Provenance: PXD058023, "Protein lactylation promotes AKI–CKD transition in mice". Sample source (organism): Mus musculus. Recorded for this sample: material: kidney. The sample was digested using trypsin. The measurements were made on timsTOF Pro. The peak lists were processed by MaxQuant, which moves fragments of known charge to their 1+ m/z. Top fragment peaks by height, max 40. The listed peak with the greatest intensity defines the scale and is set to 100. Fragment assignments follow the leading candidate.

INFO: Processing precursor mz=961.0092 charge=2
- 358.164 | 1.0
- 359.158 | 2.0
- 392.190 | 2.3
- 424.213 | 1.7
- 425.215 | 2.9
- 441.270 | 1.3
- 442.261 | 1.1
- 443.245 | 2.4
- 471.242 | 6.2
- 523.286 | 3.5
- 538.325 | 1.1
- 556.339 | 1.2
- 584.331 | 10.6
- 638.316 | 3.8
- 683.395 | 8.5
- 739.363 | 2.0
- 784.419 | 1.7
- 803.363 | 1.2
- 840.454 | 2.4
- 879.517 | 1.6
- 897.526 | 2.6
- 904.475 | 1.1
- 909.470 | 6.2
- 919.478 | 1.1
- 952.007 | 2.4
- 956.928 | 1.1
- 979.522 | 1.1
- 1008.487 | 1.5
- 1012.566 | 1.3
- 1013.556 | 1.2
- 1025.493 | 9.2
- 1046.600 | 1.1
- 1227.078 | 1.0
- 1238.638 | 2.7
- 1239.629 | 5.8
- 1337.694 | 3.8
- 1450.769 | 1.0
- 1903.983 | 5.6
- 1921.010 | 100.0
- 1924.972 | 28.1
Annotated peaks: 424.213 (y3), 523.286 (y4), 638.316 (y5), 739.363 (y6), 909.470 (y8), 1238.638 (y10), 1337.694 (y11), 1450.769 (y12), 904.475 (y15 2+), 358.164 (b3), 471.242 (b4), 584.331 (b5), 683.395 (b6), 897.526 (b7), 1012.566 (b8), 879.517 (b7-H2O), 556.339 (a5), 952.007 (prec-H2O 2+), 1921.010 (prec), 441.270 (DLIV internal)
Peptide call: LEDLIVK(+86.04)DGLTDVYNK (confidence 90%)
Precursor error: -2.8 ppm | Cleavages seen: 11 of 15 | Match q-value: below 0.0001 | Protein's organism: Mus musculus | Neutral mass: 1920.004 Da | Order not fixed by the main ion series: E2-D3, G9-L10, Y14-K16